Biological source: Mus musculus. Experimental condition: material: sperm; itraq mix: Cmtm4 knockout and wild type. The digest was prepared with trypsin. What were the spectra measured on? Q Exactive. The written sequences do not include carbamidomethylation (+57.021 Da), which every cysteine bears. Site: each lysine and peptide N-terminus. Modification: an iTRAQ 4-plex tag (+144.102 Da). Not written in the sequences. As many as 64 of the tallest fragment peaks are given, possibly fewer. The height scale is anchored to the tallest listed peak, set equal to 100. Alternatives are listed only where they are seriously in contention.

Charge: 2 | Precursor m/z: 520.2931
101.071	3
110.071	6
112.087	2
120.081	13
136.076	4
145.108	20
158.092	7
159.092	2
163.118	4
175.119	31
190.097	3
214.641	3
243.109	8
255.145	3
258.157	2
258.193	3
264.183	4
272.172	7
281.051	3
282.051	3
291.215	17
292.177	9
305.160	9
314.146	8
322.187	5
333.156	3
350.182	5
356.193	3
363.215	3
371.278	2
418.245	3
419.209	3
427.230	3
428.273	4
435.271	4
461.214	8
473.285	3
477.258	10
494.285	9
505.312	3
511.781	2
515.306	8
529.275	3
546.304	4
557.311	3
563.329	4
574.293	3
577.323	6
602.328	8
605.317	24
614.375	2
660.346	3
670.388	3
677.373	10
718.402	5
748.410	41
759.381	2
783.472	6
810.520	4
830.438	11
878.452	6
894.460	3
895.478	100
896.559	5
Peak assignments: 101.07: Imm-Q; 112.09: Imm-R-NH3; 120.08: Imm-F; 145.11: tag ion; 158.09: y1-NH3; 175.12: y1; 264.18: a1; 292.18: b1; 305.16: y2-NH3; 314.15: internal ANQ; 322.19: y2; 356.19: internal NQI; 363.22: b2; 418.25: y3-NH3; 427.23: internal ANQI; 435.27: y3; 477.26: b3; 511.78: precursor-NH3 2+; 546.30: y4-NH3; 563.33: y4; 577.32: a4; 605.32: b4; 660.35: y5-NH3; 677.37: y5; 718.40: b5; 748.41: y6
Candidate sequences:
1. FANQIFR 99%
PTMs: only the fixed ones
Theoretical neutral mass: 1038.5732 Da
Mass error: -1.5 ppm
Explained intensity: 46%
Backbone bonds with an ion: 6 of 6
Species: Mus musculus
Observed mass: 1038.572 Da
Residues whose order the peaks leave open: none